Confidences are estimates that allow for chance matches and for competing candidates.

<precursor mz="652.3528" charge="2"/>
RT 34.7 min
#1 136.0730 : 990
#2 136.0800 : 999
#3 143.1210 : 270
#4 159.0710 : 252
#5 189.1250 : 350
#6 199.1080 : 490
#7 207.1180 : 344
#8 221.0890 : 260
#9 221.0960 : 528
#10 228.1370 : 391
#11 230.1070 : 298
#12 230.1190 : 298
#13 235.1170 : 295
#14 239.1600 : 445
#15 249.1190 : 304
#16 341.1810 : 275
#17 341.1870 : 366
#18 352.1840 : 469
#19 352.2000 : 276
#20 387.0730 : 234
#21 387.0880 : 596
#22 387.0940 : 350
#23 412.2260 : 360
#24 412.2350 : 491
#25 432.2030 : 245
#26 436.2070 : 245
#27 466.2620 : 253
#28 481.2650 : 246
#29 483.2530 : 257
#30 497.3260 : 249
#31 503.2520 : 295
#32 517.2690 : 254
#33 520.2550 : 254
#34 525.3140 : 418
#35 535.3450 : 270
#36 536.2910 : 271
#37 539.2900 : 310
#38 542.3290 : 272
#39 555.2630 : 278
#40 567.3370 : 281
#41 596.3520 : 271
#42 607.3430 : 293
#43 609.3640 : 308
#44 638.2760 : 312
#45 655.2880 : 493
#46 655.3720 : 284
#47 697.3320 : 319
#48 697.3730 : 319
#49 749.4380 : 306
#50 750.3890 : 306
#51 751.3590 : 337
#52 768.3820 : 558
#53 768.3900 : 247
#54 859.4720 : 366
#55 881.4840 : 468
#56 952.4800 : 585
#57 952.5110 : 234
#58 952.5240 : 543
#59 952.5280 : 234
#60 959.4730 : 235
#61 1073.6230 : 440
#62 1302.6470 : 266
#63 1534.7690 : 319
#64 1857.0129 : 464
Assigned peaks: 189.13 = y2, 352.18 = y3, 536.29 = y5, 607.34 = y6, 749.44 = y8, 228.14 = b2, 555.26 = b5, 697.33 = b7, 768.39 = b8, 881.48 = b9, 952.51 = b10, 436.21 = b4-H2O, 750.39 = b8-H2O, 751.36 = b8-NH3, 341.18 = int. PTAA, 412.23 = int. PTAAA, 136.07 = Imm-Y
Plausible peptides:
1. INEPTAAAIAYGL (60%)
2. INEPTAAALAYGL (35%)
The sequence fits with Ile and with Leu.
Neutral mass: 1302.691 Da

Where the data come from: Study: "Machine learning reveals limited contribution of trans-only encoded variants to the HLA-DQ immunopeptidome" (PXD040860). The sample under study is from Homo sapiens. Recorded for this sample: run type: fraction series; strain: IHW09043; material: HLA-homozygous B lymphoblastoid cells; medium: RPMI with 15% fetal bovine serum and sodium pyruvate; extract: HLA-DQ-bound peptides (SPVL3 antibody affinity eluate); fraction: RP-HPLC fraction 24. Protease treatment was omitted before the peptides were measured. The instrument was TripleTOF 5600.